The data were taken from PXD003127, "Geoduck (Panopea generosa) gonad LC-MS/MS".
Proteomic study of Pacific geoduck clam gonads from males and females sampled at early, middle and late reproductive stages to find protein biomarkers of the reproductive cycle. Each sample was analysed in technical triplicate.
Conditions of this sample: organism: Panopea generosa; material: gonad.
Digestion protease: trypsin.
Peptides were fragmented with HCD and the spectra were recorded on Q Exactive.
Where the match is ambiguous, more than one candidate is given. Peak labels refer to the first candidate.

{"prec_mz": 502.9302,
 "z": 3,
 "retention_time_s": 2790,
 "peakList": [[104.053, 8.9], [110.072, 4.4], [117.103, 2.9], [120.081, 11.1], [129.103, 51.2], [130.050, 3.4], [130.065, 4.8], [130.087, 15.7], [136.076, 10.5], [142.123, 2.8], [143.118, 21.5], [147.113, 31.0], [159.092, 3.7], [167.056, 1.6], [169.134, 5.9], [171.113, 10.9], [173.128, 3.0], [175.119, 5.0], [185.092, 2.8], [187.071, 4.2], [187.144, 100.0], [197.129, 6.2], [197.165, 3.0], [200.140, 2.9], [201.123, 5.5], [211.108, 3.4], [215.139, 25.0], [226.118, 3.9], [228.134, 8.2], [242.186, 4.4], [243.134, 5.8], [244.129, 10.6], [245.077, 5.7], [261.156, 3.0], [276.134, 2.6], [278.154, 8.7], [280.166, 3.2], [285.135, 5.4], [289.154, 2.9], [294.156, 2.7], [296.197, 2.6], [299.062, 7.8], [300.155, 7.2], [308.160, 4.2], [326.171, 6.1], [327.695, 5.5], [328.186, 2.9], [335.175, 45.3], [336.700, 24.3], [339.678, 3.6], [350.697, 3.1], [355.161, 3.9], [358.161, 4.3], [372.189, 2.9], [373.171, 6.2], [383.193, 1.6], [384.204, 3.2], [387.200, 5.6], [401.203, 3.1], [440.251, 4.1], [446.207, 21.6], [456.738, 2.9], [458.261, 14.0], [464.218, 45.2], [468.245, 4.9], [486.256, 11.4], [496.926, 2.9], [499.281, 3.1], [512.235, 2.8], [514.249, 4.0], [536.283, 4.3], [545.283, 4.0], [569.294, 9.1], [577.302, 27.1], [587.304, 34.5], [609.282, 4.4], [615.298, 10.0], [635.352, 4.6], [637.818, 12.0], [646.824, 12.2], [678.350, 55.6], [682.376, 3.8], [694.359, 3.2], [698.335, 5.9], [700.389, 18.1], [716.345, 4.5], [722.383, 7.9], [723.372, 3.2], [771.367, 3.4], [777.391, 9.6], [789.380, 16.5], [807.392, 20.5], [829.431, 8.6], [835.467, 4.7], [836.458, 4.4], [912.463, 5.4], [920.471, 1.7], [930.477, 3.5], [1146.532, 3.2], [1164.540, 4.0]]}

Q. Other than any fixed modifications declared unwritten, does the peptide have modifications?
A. No.

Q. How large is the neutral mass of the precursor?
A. By the relation M = (m/z − 1.00728) × 3, M is 1505.769 Da.

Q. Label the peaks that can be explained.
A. imm(M) (104.053); y1-H2O+ (129.103); y1-NH3+ (130.087); y1+ (147.113); internal-EG (187.071); a2+ (187.144); b2-H2O+ (197.129); b2+ (215.139); internal-LK (242.186); internal-EL (243.134); internal-KD (244.129); internal-DE (245.077); y2+ (278.154); y5++ (289.154); b5++ (294.156); internal-IEG (300.155); y3+ (335.175); y6++ (339.678); b6++ (350.697); internal-KDE-H2O (355.161); internal-DEL (358.161); internal-KDE (373.171); internal-TIEG (401.203); b4-H2O+ (440.251); y4-H2O+ (446.207); b8-H2O++ (456.738); b4+ (458.261); y4+ (464.218); internal-LKDE (486.256); parent-H2O+++ (496.926); b5-H2O+ (569.294); y5+ (577.302); b5+ (587.304); y11-H2O++ (637.818); y11++ (646.824); y6+ (678.350); b6-H2O+ (682.376); y12-H2O++ (694.359); b6+ (700.389); y7-H2O+ (789.380); y7+ (807.392); b7+ (829.431); b8-H2O+ (912.463); y8+ (920.471); b8+ (930.477); y10-H2O+ (1146.532); y10+ (1164.540)

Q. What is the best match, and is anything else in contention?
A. {"TLKDELETIEGMK": "99%"}

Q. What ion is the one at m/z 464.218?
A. The annotation at m/z 464.218 is y4+, which stands for the last 4 residues (EGMK), charge 1+.